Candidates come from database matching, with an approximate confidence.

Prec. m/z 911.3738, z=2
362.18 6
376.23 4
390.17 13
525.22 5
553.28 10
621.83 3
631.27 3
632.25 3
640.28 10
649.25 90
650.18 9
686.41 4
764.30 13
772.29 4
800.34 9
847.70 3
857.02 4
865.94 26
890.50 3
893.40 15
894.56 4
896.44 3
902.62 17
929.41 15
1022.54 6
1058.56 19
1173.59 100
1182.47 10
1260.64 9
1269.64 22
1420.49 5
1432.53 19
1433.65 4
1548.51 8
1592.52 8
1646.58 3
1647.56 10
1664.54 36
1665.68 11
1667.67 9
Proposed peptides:
1. [+229.1629]-C[+57.0215]YSC[+57.0215]EEDSC[+57.0215]QVR [99%]
Theoretical neutral mass: 1820.7331 Da
Mass error: -0.0 ppm
Share of listed intensity explained: 79%
Backbone bonds with an ion: 11 of 11
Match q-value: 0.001
Precursor neutral mass: 1820.733 Da
Peptide ends: one end was not made by the enzyme
Residues whose order the peaks leave open: none
Fragment matches:
362.18	a1
390.17	b1
525.22	a2
553.28	b2
631.27	y5-H2O
632.25	y5-NH3
640.28	b3
649.25	y5
650.18	y5 iso1
764.30	y6
772.29	a4
800.34	b4
893.40	y7
894.56	y7 iso1
902.62	prec-H2O++
929.41	b5
1022.54	y8
1058.56	b6
1173.59	b7
1182.47	y9
1260.64	b8
1269.64	y10
1420.49	b9
1432.53	y11
1433.65	y11 iso1
1548.51	b10
1647.56	b11

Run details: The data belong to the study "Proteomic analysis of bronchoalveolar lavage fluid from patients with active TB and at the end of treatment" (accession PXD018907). Taxonomy: Homo sapiens. The peptides result from digestion with trypsin. Instrument used: Orbitrap Fusion Lumos. Fragmentation used: CID. Expect fragment mass errors of up to 0.5 m/z.